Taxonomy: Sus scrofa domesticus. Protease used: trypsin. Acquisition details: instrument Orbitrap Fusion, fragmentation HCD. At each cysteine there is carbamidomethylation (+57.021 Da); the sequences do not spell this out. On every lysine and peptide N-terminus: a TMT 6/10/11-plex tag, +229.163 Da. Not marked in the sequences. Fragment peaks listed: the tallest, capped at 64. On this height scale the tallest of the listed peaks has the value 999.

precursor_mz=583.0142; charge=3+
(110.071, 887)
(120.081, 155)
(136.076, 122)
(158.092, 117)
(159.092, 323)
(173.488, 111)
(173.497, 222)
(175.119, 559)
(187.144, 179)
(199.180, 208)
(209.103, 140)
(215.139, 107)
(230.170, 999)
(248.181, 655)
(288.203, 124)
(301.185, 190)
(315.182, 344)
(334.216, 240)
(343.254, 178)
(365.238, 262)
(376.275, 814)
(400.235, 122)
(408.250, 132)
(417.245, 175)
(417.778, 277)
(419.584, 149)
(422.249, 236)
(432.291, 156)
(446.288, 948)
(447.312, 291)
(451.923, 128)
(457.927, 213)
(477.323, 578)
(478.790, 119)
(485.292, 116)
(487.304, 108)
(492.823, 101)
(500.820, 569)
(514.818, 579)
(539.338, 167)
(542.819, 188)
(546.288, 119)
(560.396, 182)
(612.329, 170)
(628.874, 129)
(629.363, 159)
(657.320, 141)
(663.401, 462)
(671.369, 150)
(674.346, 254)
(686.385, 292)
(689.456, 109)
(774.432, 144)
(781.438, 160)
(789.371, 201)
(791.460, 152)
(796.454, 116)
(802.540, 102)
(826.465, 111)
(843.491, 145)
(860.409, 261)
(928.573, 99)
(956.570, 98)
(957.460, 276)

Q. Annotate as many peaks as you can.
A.
230.170 whole tag
376.275 y1
477.323 y2
663.401 y3
315.182 b3++
159.092 Imm-W
686.385 b9++
422.249 b5++
542.819 b7++
612.329 b3-NH3
791.460 y4
843.491 b5
774.432 y4-NH3
478.790 b6++
826.465 b5-NH3
928.573 a6
956.570 b6

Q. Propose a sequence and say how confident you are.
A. RNEITLQWTK
Reliability: secure

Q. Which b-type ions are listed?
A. b3, b5, b6, b7 and b9.

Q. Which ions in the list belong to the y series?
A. y1, y2, y3 and y4.

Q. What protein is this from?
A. Titin (A0A480SN35), residues 18309 to 18318; it is shared, with other genes numbering 19.

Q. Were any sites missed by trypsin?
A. The missed-cleavage count is 1, with no cut after R1.